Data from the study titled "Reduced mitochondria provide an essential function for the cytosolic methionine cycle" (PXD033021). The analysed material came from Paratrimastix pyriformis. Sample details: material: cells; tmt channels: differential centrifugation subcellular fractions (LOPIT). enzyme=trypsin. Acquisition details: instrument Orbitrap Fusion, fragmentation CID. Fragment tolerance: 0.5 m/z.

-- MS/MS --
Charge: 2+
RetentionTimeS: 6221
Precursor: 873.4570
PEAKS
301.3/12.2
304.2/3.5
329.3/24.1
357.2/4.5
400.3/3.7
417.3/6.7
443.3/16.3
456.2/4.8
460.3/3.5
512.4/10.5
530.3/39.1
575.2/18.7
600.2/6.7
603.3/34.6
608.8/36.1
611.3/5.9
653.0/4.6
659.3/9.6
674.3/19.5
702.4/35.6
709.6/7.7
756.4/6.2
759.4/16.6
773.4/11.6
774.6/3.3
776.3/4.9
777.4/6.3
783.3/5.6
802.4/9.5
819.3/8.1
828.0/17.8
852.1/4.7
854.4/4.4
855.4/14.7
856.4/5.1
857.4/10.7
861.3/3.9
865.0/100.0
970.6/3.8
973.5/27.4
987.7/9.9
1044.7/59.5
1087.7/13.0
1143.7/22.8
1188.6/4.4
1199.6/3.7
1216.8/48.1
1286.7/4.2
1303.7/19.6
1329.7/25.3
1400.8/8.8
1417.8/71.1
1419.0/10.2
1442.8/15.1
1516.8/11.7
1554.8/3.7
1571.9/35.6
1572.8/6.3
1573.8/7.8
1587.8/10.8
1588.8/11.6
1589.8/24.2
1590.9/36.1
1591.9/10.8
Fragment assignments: 304.2 -> y2, 417.3 -> y3, 530.3 -> y4, 659.3 -> y5, 773.4 -> y6, 987.7 -> y8, 1044.7 -> y9, 1143.7 -> y10, 1303.7 -> y11, 1417.8 -> y12, 709.6 -> y12(2+), 329.3 -> b1, 443.3 -> b2, 603.3 -> b3, 702.4 -> b4, 759.4 -> b5, 973.5 -> b7, 1087.7 -> b8, 1216.8 -> b9, 1329.7 -> b10, 1442.8 -> b11, 1571.9 -> b12, 400.3 -> y3-NH3, 512.4 -> y4-H2O, 756.4 -> y6-NH3, 854.4 -> y7-H2O, 855.4 -> y7-NH3, 970.6 -> y8-NH3, 1286.7 -> y11-NH3, 1400.8 -> y12-NH3, 857.4 -> b6-NH3, 1199.6 -> b9-NH3, 1554.8 -> b12-NH3, 301.3 -> a1, 674.3 -> a4, 1188.6 -> a9, 1572.8 -> b12 iso1
Leading candidate: (+229.16)-VNC(+57.02)VGDVNELIER
Match probability: 99%
Other candidates: nothing close
Mods: a TMT 6/10/11-plex tag on the N-terminus and carbamidomethylation on C3 | Chemical formula: C70[13C]4H125N20[15N]O25S | Calculated monoisotopic mass: 1744.8981 Da | Mass error: +0.8 ppm | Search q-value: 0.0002 | Neutral mass: 1744.899 Da | Residues the ladder does not order: D6-V7